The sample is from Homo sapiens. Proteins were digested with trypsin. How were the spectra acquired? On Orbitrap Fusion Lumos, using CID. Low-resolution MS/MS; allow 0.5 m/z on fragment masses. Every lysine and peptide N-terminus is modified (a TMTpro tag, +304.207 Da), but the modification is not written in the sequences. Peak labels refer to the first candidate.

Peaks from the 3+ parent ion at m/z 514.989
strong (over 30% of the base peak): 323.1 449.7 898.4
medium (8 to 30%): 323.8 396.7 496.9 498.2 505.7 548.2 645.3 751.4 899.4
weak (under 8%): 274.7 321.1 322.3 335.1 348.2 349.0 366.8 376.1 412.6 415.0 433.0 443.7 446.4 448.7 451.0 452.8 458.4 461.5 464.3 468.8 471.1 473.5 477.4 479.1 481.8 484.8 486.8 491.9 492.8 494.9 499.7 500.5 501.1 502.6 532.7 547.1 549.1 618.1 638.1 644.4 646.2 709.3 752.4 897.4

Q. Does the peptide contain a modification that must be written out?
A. Nope.

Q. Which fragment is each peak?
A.
* 274.7 = y2(2+)
* 323.1 = y3(2+)
* 376.1 = b4(2+)
* 396.7 = y4(2+)
* 449.7 = b5(2+)
* 498.2 = b6(2+)
* 548.2 = y2
* 549.1 = y2 iso1
* 645.3 = y3
* 646.2 = y3 iso1
* 751.4 = b4
* 752.4 = b4 iso1
* 898.4 = b5
* 899.4 = b5 iso1

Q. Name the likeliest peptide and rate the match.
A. SVFIFPPK, 95%

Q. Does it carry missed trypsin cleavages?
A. Zero missed sites.

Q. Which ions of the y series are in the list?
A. y2, y3 and y4.

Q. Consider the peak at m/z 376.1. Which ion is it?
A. m/z 376.1 is labelled b4(2+), which refers to the first 4 residues (SVFI), charge 2+.

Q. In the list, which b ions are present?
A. b4, b5 and b6.